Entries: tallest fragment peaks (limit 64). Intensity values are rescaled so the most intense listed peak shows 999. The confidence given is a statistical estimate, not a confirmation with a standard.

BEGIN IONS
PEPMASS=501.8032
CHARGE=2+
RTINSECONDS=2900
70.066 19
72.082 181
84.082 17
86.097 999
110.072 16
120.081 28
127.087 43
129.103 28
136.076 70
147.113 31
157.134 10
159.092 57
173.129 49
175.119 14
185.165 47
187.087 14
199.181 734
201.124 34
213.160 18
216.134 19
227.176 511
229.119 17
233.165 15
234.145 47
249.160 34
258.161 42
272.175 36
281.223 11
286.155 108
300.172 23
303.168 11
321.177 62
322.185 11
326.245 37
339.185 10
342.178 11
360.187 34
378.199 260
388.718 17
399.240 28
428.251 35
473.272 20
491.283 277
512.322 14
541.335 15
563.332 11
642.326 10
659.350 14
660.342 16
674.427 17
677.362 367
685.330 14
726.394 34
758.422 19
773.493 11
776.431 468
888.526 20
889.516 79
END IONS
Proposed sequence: LLVWIGSSK - 0.99
Chemical formula: C48H79N11O12
Monoisotopic mass: 1001.5910 Da
Backbone bonds with an ion: 8 of 8
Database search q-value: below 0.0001
Organism: Photorhabdus laumondii
Peak identities:
- 72.082: immonium V
- 84.082: immonium K-NH3
- 86.097: immonium L/I
- 129.103: y1-H2O
- 147.113: y1
- 159.092: immonium W
- 185.165: internal LV-CO
- 199.181: a2
- 213.160: internal LV
- 216.134: y2-H2O
- 227.176: b2
- 234.145: y2
- 258.161: internal VW-CO
- 272.175: internal WI-CO
- 286.155: internal VW
- 300.172: internal WI
- 303.168: y3-H2O
- 321.177: y3
- 322.185: y3 isotope
- 326.245: b3
- 339.185: y6 2+
- 360.187: y4-H2O
- 378.199: y4
- 388.718: y7 2+
- 399.240: internal LVW
- 473.272: y5-H2O
- 491.283: y5
- 512.322: b4
- 659.350: y6-H2O
- 660.342: y6-NH3
- 677.362: y6
- 758.422: y7-H2O
- 776.431: y7
- 889.516: y8

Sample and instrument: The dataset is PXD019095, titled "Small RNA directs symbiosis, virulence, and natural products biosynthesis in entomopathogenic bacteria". Species: Photorhabdus laumondii. Proteins were proteolysed with trypsin. What were the spectra measured on? Q Exactive.